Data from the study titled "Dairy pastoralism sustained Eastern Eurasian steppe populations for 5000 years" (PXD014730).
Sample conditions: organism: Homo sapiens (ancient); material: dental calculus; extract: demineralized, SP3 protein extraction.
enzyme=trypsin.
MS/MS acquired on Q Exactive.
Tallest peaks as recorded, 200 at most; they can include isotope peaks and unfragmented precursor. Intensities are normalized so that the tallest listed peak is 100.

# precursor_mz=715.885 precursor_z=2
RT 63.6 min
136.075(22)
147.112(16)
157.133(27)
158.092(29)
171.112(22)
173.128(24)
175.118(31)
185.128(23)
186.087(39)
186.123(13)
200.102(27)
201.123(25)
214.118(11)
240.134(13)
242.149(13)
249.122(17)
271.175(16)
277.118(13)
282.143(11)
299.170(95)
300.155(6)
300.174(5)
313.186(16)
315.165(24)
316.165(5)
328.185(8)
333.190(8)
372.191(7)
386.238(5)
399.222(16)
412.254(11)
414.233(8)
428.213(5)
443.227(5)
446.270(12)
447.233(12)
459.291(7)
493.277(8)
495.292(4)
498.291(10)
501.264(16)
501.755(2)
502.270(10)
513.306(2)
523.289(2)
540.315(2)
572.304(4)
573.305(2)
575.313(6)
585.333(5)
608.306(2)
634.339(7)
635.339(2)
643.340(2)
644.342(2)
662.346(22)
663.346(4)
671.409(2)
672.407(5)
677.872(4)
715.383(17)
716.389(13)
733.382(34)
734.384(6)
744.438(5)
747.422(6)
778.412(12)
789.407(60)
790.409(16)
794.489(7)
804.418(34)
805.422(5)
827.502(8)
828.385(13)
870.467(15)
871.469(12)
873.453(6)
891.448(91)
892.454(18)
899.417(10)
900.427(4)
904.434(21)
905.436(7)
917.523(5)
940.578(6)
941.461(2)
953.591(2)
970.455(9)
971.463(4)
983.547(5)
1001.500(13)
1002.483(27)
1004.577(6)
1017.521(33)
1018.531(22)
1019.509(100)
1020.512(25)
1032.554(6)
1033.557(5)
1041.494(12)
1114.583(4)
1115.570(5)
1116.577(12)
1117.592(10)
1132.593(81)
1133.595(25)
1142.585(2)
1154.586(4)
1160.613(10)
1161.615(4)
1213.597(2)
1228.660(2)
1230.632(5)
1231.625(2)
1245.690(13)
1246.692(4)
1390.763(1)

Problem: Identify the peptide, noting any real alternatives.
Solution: NALLQSAASELASR 99%

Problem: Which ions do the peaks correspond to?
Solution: 1019.509 is y(10); 299.170 is b(3); 891.448 is y(9); 1132.593 is y(11); 186.087 is b(2); 804.418 is y(8); 733.382 is y(7); 175.118 is y(1); 158.092 is a(2); 157.133 is int AL-CO; 1002.483 is y(10)-NH3; 1133.595 is y(11) iso1; 1020.512 is y(10) iso1; 185.128 is int AL; 662.346 is y(6); 892.454 is y(9) iso1; 271.175 is a(3); 1001.500 is y(10)-H2O; 242.149 is int LQ; 446.270 is y(4); 282.143 is b(3)-NH3; 412.254 is b(4); 333.190 is y(3); 734.384 is y(7) iso1; 575.313 is y(5); 805.422 is y(8) iso1; 300.174 is b(3) iso1; 1115.570 is y(11)-NH3; 663.346 is y(6) iso1; 1114.583 is y(11)-H2O; 523.289 is b(5)-NH3; 1228.660 is y(12)-NH3; 540.315 is b(5)

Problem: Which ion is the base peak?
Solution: At m/z 1019.509: y(10), corresponding to the last 10 residues (QSAASELASR), charge 1+.

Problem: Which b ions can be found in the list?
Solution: b2, b3, b4 and b5.

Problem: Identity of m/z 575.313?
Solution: m/z 575.313 = y(5); the last 5 residues (ELASR), charge 1+.

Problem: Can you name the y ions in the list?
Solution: y1, y3, y4, y5, y6, y7, y8, y9, y10 and y11.